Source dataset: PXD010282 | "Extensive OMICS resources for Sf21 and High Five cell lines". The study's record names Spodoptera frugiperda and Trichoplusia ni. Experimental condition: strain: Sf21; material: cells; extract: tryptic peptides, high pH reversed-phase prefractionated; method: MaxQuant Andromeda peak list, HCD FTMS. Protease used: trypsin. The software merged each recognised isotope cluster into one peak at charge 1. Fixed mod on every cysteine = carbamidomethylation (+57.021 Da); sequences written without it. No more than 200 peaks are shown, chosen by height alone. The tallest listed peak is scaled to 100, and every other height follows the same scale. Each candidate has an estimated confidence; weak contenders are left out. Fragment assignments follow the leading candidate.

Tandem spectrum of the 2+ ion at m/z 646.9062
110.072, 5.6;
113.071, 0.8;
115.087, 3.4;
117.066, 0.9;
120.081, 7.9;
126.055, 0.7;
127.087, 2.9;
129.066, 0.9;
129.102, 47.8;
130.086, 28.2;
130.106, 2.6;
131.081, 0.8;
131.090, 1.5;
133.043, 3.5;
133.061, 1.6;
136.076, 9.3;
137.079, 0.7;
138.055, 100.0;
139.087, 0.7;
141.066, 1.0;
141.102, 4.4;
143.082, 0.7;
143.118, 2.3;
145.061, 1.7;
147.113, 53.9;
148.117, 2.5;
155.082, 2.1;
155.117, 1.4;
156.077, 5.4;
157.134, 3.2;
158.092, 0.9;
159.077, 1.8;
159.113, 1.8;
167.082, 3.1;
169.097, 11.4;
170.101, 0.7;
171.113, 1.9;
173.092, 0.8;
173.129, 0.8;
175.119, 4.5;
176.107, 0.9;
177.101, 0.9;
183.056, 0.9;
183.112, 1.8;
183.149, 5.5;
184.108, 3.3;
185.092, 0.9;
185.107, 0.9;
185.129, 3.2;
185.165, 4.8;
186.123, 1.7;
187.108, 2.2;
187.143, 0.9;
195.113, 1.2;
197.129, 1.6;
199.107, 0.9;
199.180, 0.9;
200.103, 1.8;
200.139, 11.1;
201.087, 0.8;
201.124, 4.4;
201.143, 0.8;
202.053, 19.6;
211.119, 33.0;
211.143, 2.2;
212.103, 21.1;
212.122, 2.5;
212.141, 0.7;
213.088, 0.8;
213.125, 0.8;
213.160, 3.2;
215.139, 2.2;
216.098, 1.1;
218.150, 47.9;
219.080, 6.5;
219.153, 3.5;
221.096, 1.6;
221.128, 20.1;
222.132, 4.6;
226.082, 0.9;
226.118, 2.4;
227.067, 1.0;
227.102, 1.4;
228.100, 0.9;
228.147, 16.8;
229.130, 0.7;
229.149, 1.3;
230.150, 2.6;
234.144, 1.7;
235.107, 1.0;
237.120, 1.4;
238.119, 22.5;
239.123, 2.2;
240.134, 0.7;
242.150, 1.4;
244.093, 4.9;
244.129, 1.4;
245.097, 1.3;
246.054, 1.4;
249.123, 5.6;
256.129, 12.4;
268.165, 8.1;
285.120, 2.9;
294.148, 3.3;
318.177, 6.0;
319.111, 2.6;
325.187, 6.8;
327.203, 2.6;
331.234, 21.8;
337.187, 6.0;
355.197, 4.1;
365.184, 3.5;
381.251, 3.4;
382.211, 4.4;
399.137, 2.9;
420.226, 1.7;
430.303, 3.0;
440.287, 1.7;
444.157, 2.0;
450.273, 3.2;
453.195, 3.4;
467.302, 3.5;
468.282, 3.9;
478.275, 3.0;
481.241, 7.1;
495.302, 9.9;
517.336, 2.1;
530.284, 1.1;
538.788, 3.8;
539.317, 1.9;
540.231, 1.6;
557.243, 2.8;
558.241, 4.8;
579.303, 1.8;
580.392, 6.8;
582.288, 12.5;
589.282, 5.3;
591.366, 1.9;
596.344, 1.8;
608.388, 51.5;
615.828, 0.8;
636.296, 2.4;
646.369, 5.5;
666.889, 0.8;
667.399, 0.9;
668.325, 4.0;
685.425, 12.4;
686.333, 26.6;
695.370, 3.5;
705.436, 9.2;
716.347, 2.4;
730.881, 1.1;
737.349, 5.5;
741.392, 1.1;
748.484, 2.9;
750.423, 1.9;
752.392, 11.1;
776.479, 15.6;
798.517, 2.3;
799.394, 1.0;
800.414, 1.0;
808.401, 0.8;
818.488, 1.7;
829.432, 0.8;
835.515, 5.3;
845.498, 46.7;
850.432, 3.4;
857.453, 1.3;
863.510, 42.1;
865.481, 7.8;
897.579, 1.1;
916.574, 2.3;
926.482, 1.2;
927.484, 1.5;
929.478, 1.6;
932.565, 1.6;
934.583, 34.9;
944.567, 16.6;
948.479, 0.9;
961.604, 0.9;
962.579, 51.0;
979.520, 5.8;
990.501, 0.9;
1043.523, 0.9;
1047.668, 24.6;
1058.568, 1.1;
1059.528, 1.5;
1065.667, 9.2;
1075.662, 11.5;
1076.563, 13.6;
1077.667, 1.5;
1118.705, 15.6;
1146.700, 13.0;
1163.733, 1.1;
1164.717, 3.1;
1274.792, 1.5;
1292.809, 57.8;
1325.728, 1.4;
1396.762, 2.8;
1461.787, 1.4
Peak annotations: 129.102 [y1-H2O+], 130.086 [y1-NH3+], 130.106 [y1-H2O+ M+1], 131.081 [internal-AS-CO], 131.090 [y1-NH3+ M+1], 141.066 [internal-AS-H2O], 141.102 [internal-PA-CO], 143.118 [internal-AV-CO], 147.113 [y1+], 148.117 [y1+ M+1], 157.134 [internal-LA-CO], 159.077 [internal-AS], 159.113 [internal-SV-CO], 169.097 [internal-PA], 170.101 [internal-PA M+1], 171.113 [internal-AV], 183.149 [internal-IP-CO], 185.129 [internal-LA], 185.165 [internal-VI-CO], 187.108 [internal-SV], 200.139 [y2-H2O+], 201.124 [y2-NH3+], 201.143 [y2-H2O+ M+1], 211.119 [b2-NH3+], 211.143 [internal-IP], 212.122 [b2-NH3+ M+1], 213.125 [b2-NH3+ M+2], 213.160 [internal-VI], 218.150 [y2+], 219.153 [y2+ M+1], 228.147 [b2+], 229.149 [b2+ M+1], 238.119 [internal-PAS-H2O], 239.123 [internal-PAS-H2O M+1], 256.129 [internal-PAS], 268.165 [internal-PAV], 331.234 [y3+], 355.197 [internal-PASV], 381.251 [internal-PAVI], 430.303 [y4+], 440.287 [y9-H2O++], 468.282 [internal-PASVL], 478.275 [b5-NH3+], 495.302 [b5+], 517.336 [y5+], 539.317 [internal-PASVLA], 580.392 [a6+], 591.366 [b6-NH3+], 608.388 [b6+], 685.425 [y7+], 705.436 [b7+], 748.484 [a8+], 776.479 [b8+], 835.515 [a9+], 845.498 [b9-H2O+], 863.510 [b9+], 897.579 [y9+], 934.583 [a10+], 944.567 [b10-H2O+], 962.579 [b10+], 1047.668 [a11+], 1065.667 [y11+], 1075.662 [b11+], 1118.705 [a12+], 1146.700 [b12+], 1292.809 [precursor+]
Proposed peptide: ARPAVIPASVLAK
Estimated confidence: very strong
Modified residues: none
Calculated monoisotopic mass: 1291.7976 Da
Precursor error: +0.2 ppm
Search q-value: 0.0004
Residues the ladder does not order: A1-R2, P3-A4